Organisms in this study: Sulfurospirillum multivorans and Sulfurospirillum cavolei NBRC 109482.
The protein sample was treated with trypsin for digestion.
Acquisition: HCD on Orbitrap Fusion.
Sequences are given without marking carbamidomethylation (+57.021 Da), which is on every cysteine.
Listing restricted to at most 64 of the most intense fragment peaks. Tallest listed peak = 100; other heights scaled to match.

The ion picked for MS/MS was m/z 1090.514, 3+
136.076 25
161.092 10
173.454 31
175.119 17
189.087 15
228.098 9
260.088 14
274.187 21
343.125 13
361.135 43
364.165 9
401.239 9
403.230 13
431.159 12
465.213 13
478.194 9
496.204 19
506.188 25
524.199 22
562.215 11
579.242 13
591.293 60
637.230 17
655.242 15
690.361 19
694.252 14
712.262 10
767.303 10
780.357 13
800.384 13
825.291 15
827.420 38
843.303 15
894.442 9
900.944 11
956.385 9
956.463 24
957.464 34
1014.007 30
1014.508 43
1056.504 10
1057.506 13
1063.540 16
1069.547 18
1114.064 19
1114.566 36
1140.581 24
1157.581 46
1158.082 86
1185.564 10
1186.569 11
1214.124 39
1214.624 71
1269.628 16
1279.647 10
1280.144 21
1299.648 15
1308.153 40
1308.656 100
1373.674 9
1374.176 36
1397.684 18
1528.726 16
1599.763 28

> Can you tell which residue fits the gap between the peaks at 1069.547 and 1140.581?
The spacing comes out at 71.034. That corresponds to alanine (A), residue mass 71.037.

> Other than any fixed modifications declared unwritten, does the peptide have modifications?
No, none.

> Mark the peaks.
[(175.119, "y(1) +R"), (274.187, "y(2) +V"), (403.230, "y(3) +E"), (591.293, "y(5) +GM"), (690.361, "y(6) +V"), (827.420, "y(7) +H"), (956.463, "y(8) +E"), (1069.547, "y(9) +L"), (1140.581, "y(10) +A"), (1269.628, "y(11) +E"), (1397.684, "y(12) +Q"), (1528.726, "y(13) +M"), (1599.763, "y(14) +A"), (800.384, "y(14)^2"), (957.464, "y(17)^2 +NSI"), (1014.007, "y(18)^2 +I"), (1063.540, "y(19)^2 +V"), (1114.064, "y(20)^2 +T"), (1157.581, "y(21)^2 +S"), (1214.124, "y(22)^2 +L"), (1279.647, "y(23)^2 +M"), (1308.153, "y(24)^2 +G"), (1373.674, "y(25)^2 +M"), (189.087, "b(2) +TS"), (361.135, "b(4) +GD"), (524.199, "b(5) +Y"), (655.242, "b(6) +M"), (712.262, "b(7) +G"), (843.303, "b(8) +M"), (956.385, "b(9) +L"), (1299.648, "y(24)-NH3^2"), (228.098, "b(3)-H2O"), (343.125, "b(4)-H2O"), (506.188, "b(5)-H2O"), (637.230, "b(6)-H2O"), (694.252, "b(7)-H2O"), (825.291, "b(8)-H2O"), (161.092, "a(2)"), (496.204, "a(5)"), (260.088, "int. SGD"), (401.239, "int. LSTV"), (136.076, "immonium Y"), (1014.508, "y(18)^2+i"), (1114.566, "y(20)^2+i"), (1158.082, "y(21)^2+i"), (1214.624, "y(22)^2+i"), (1280.144, "y(23)^2+i"), (1308.656, "y(24)^2+i")]

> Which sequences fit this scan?
1) TSGDYMGMLSTVINSIAMQEALEHVGMEVR (near certain)

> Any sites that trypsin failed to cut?
Count: 0.

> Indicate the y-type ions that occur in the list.
y1, y2, y3, y5, y6, y7, y8, y9, y10, y11, y12, y13, y14, y17, y18, y19, y20, y21, y22, y23, y24 and y25.

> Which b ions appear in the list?
b2, b4, b5, b6, b7, b8 and b9.

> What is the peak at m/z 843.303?
The ion at m/z 843.303 is b(8), corresponding to the first 8 residues (TSGDYMGM), charge 1+.